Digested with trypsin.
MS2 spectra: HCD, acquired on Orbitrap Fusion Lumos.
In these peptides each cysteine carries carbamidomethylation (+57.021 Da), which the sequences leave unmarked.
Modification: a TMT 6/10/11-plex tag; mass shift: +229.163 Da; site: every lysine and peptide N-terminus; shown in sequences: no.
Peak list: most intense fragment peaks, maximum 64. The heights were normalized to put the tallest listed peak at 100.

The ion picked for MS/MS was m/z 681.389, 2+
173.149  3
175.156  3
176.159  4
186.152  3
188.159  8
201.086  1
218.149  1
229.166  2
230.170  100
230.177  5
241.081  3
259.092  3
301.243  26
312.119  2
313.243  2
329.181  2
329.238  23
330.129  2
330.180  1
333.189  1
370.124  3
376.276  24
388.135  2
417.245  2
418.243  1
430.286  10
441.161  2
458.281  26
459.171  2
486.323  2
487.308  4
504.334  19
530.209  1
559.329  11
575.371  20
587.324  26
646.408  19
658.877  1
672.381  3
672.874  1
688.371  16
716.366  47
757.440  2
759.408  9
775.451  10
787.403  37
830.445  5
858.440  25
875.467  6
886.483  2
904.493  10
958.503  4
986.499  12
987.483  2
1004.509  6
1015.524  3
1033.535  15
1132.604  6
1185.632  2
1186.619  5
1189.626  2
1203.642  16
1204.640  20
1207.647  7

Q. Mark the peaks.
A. EA internal at 201.086, whole tag at 230.170, EE-H2O internal at 241.081, EE internal at 259.092, a1 at 301.243, EEA-H2O internal at 312.119, b1 at 329.238, EEA internal at 330.129, EEE-H2O internal at 370.124, y1 at 376.276, EEE internal at 388.135, a2 at 430.286, b2 at 458.281, EEEA internal at 459.171, y2-H2O at 486.323, y2-NH3 at 487.308, y2 at 504.334, a3 at 559.329, y3 at 575.371, b3 at 587.324, y4 at 646.408, prec-H2O++ at 672.381, prec-NH3++ at 672.874, a4 at 688.371, b4 at 716.366, y5-H2O at 757.440, a5 at 759.408, y5 at 775.451, b5 at 787.403, a6 at 830.445, b6 at 858.440, y6-H2O at 886.483, y6 at 904.493, a7 at 958.503, b7 at 986.499, y7-H2O at 1015.524, y7 at 1033.535

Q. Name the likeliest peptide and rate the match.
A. VEEEAAQK
Certainty: 99%